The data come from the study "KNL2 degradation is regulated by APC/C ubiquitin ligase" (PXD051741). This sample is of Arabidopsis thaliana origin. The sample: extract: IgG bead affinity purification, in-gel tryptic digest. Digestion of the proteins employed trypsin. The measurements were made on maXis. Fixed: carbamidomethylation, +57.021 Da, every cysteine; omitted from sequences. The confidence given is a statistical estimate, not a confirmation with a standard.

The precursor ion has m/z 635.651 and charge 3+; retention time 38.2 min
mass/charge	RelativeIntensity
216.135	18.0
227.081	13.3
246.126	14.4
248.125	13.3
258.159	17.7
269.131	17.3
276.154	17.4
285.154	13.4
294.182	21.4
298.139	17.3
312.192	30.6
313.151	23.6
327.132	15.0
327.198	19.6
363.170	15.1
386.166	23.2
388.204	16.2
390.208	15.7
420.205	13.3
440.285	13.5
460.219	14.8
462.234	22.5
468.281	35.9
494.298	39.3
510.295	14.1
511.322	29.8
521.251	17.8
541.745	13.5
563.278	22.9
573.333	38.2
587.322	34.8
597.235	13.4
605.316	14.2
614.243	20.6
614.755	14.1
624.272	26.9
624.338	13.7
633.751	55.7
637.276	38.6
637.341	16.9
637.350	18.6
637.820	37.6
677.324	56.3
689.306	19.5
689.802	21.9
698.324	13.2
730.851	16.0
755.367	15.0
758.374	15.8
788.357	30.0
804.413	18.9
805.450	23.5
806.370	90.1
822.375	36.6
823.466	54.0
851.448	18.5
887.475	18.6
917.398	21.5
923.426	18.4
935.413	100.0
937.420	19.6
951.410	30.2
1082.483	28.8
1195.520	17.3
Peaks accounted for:
  276.154 y2
  462.234 y3
  563.278 y4
  677.324 y5
  806.370 y6
  935.413 y7
  1082.483 y8
  541.745 y8²⁺
  511.322 b5
  823.466 b8
  788.357 y6-H2O
  917.398 y7-H2O
  689.306 y11-NH3²⁺
  494.298 b5-NH3
  805.450 b8-H2O
  294.182 internal PTL-H2O
  312.192 internal PTL
  313.151 internal PTN
  440.285 internal KPTL
  460.219 internal PTNF
  510.295 internal PTLPT
  624.338 internal PTLPTN
  689.802 y11-NH3²⁺ M+1
Top hit: AKPTLPTNFEENTWEK - 0.99
Mods: none
Elemental formula: C86H129N21O28
Intensity explained: 46%
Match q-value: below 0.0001
Order not shown by the fragments: A1-L5, P6-N8, E15-K16